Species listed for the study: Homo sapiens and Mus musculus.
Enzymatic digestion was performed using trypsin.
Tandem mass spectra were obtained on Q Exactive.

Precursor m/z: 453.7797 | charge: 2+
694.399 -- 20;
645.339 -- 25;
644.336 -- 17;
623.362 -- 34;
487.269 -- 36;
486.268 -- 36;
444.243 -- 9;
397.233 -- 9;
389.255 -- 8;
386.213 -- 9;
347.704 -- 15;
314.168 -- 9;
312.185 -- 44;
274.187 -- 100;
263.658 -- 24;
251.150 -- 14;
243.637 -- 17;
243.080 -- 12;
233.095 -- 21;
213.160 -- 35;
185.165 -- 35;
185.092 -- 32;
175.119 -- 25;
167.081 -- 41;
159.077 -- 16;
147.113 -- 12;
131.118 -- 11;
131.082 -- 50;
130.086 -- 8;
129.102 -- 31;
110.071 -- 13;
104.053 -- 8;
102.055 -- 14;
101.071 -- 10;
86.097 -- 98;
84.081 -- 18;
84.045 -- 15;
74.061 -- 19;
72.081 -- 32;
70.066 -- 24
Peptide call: VLAPHLTR (0.99)
Mods: none; Share of listed intensity explained: 43%; Bond coverage: 4 of 7; From protein: 60 kDa heat shock protein, mitochondrial (HSPD1, P10809); Species: Homo sapiens
Annotated peaks:
  70.07 P immonium
  72.08 V immonium
  74.06 T immonium
  86.10 L/I immonium
  110.07 H immonium
  175.12 y1
  185.17 a2
  213.16 b2
  251.15 internal HL
  263.66 y4 2+
  312.19 y5 2+
  347.70 y6 2+
  623.36 y5
  694.40 y6